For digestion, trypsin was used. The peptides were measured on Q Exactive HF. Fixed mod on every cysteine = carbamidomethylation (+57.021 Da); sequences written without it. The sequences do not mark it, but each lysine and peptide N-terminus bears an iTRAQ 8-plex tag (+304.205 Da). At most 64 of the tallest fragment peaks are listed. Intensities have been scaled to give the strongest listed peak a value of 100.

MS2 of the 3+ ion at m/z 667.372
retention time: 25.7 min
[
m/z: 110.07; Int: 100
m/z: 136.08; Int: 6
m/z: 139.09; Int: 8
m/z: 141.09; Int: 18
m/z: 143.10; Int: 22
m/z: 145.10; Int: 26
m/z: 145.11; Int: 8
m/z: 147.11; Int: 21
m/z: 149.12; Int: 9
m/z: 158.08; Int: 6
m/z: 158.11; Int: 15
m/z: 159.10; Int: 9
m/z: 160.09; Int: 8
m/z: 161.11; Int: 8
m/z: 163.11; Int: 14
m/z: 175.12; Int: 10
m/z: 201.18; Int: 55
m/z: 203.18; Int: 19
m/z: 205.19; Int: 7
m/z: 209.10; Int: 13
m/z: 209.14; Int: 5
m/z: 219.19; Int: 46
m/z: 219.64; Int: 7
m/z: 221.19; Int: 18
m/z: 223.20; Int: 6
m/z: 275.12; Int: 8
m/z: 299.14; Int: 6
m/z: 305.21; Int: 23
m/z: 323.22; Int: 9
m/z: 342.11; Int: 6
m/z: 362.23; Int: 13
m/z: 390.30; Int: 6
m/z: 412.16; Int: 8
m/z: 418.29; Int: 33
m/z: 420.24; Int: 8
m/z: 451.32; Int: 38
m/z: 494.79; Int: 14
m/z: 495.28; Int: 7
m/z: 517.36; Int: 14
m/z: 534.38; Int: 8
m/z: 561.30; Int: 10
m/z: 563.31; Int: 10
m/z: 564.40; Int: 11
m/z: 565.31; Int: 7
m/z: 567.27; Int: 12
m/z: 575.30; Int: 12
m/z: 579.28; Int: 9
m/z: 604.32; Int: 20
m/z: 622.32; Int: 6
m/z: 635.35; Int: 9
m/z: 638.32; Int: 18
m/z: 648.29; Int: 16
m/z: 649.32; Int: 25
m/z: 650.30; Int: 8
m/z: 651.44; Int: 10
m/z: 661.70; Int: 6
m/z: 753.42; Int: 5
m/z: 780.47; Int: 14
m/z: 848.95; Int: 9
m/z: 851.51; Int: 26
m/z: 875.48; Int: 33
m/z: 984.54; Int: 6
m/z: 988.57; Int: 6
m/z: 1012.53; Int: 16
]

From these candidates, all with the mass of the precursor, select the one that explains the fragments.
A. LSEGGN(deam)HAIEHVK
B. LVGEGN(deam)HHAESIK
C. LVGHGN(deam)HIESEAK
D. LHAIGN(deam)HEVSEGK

B, LVGEGN(deam)HHAESIK. Matched b and y ions: 2 for A, 13 for B, 3 for C and 2 for D.

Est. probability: 95%
Ions assigned:
110.07 immonium H
390.30 a1
418.29 b1
451.32 y1
494.79 y6 2+
517.36 b2
563.31 y7 2+
564.40 y2
575.30 b8 2+
651.44 y3
661.70 precursor-NH3 3+
780.47 y4
851.51 y5
875.48 b6
984.54 a7
988.57 y6
1012.53 b7